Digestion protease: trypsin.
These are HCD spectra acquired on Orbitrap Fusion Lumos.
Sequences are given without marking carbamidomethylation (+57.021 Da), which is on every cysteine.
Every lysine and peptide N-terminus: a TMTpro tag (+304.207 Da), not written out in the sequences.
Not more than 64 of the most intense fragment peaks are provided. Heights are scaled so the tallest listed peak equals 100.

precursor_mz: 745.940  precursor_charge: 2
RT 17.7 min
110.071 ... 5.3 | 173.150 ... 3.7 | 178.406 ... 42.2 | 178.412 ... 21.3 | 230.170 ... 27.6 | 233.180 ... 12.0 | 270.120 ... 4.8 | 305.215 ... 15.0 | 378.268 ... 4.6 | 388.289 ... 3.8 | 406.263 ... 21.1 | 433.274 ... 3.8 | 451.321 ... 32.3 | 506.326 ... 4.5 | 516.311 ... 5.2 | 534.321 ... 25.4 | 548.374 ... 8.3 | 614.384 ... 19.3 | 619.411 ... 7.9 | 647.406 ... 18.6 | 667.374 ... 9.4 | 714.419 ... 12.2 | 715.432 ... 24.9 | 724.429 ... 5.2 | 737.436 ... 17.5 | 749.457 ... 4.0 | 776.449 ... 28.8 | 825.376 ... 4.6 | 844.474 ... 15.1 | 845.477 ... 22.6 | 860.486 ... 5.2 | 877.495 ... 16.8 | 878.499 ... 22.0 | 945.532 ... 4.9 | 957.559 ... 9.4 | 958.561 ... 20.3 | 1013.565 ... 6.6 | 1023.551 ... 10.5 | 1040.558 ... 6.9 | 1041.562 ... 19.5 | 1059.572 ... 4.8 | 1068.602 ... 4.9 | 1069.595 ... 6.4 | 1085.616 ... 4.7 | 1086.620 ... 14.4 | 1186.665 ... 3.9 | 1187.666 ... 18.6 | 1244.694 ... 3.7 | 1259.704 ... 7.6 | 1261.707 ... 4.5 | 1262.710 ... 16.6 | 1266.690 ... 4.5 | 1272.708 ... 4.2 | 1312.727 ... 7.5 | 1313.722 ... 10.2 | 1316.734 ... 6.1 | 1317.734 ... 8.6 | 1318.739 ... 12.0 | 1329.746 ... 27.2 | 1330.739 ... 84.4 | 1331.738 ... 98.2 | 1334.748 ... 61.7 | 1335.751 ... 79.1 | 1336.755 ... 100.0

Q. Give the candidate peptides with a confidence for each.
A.
* TQLETYK	very strong, 99%

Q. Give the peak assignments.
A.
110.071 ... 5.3 [unknown] | 173.150 ... 3.7 [unknown] | 178.406 ... 42.2 [unknown] | 178.412 ... 21.3 [unknown] | 230.170 ... 27.6 [unknown] | 233.180 ... 12.0 [unknown] | 270.120 ... 4.8 [unknown] | 305.215 ... 15.0 [intact tag] | 378.268 ... 4.6 [a1] | 388.289 ... 3.8 [unknown] | 406.263 ... 21.1 [b1] | 433.274 ... 3.8 [unknown] | 451.321 ... 32.3 [y1] | 506.326 ... 4.5 [a2] | 516.311 ... 5.2 [b2-H2O] | 534.321 ... 25.4 [b2] | 548.374 ... 8.3 [unknown] | 614.384 ... 19.3 [y2] | 619.411 ... 7.9 [a3] | 647.406 ... 18.6 [b3] | 667.374 ... 9.4 [unknown] | 714.419 ... 12.2 [unknown] | 715.432 ... 24.9 [y3] | 724.429 ... 5.2 [unknown] | 737.436 ... 17.5 [unknown] | 749.457 ... 4.0 [unknown] | 776.449 ... 28.8 [b4] | 825.376 ... 4.6 [unknown] | 844.474 ... 15.1 [y4] | 845.477 ... 22.6 [unknown] | 860.486 ... 5.2 [unknown] | 877.495 ... 16.8 [b5] | 878.499 ... 22.0 [unknown] | 945.532 ... 4.9 [unknown] | 957.559 ... 9.4 [y5] | 958.561 ... 20.3 [unknown] | 1013.565 ... 6.6 [unknown] | 1023.551 ... 10.5 [unknown] | 1040.558 ... 6.9 [b6] | 1041.562 ... 19.5 [unknown] | 1059.572 ... 4.8 [unknown] | 1068.602 ... 4.9 [unknown] | 1069.595 ... 6.4 [unknown] | 1085.616 ... 4.7 [y6] | 1086.620 ... 14.4 [unknown] | 1186.665 ... 3.9 [unknown] | 1187.666 ... 18.6 [unknown] | 1244.694 ... 3.7 [unknown] | 1259.704 ... 7.6 [unknown] | 1261.707 ... 4.5 [unknown] | 1262.710 ... 16.6 [unknown] | 1266.690 ... 4.5 [unknown] | 1272.708 ... 4.2 [unknown] | 1312.727 ... 7.5 [unknown] | 1313.722 ... 10.2 [unknown] | 1316.734 ... 6.1 [unknown] | 1317.734 ... 8.6 [unknown] | 1318.739 ... 12.0 [unknown] | 1329.746 ... 27.2 [unknown] | 1330.739 ... 84.4 [unknown] | 1331.738 ... 98.2 [unknown] | 1334.748 ... 61.7 [unknown] | 1335.751 ... 79.1 [unknown] | 1336.755 ... 100.0 [unknown]

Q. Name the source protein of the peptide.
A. Protein Hook homolog 1 (HOOK1, Q9UJC3), residues 369 to 375.